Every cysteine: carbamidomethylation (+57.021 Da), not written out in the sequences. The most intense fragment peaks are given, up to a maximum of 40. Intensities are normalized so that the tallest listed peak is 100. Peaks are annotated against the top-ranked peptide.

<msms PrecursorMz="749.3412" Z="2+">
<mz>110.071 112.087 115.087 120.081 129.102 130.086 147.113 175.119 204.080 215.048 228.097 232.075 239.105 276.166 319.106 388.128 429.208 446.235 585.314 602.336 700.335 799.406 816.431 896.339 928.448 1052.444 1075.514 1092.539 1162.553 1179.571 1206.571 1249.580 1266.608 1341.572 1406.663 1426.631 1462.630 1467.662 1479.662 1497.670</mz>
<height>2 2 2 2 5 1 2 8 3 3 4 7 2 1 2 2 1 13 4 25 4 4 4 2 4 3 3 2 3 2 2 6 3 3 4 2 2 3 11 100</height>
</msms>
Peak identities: Imm-R-NH3 (112.087), Imm-F (120.081), y1 (175.119), a2 (204.080), b2 (232.075), b3 (319.106), b4-H2O (388.128), y4-NH3 (429.208), y4 (446.235), y5-NH3 (585.314), y5 (602.336), y6-NH3 (700.335), y7-NH3 (799.406), y7 (816.431), b8 (896.339), y8-NH3 (928.448), b9 (1052.444), y9-NH3 (1075.514), y9 (1092.539), y10-NH3 (1162.553), y10 (1179.571), y11-NH3 (1249.580), y11 (1266.608), y12 (1426.631), prec (1497.670)
Best candidate: ACSSFEVDRPSSR
Assignment confidence: very high, 99%
Modified residues: only the fixed ones
Chemical formula: C60H96N20O23S
Error: +0.0 ppm
Share of listed intensity explained: 82%
Neutral mass: 1496.668 Da
Residues the ladder does not order: F5-E6, V7-D8, P10-S12

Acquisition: Species listed for the study: Spodoptera frugiperda and Trichoplusia ni. Conditions of this sample: strain: Sf21; material: cells; extract: tryptic peptides, high pH reversed-phase prefractionated; method: MaxQuant Andromeda peak list, HCD FTMS. The peptides come from proteins digested with trypsin. The peak lists were processed by MaxQuant, which moves fragments of known charge to their 1+ m/z.